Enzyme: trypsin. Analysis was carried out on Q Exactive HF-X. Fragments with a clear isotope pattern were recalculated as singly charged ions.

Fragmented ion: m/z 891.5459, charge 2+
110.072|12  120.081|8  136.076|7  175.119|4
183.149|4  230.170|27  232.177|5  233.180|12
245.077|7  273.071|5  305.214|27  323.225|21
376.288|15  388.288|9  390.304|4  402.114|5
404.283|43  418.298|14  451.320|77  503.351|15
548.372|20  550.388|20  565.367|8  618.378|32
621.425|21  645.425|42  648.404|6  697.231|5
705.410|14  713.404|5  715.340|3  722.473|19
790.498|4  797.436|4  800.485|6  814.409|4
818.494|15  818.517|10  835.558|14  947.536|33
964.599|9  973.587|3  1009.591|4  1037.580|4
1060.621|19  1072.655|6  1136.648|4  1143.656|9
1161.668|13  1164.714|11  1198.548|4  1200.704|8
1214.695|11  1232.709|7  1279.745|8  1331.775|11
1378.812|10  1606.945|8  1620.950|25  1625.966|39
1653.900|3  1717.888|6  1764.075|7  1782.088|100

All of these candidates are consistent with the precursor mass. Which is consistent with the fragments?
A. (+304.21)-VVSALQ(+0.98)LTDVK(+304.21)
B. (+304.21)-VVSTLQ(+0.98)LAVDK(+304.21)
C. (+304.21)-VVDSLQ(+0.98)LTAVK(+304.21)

C. Ion matches (b and y): 8 for A, 6 for B and 19 for C.

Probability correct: 0.99
Explained peaks:
mz,ion
305.21,cleaved tag
376.29,a1
404.28,b1
451.32,y1
503.35,b2
550.39,y2
618.38,b3
621.43,y3
705.41,b4
722.47,y4
790.50,a5
800.49,b5-H2O
818.49,b5
835.56,y5
947.54,b6
964.60,y6
1060.62,b7
1143.66,b8-H2O
1161.67,b8
1164.71,y8
1214.70,b9-H2O
1232.71,b9
1279.75,y9
1331.78,b10
1378.81,y10
1782.09,p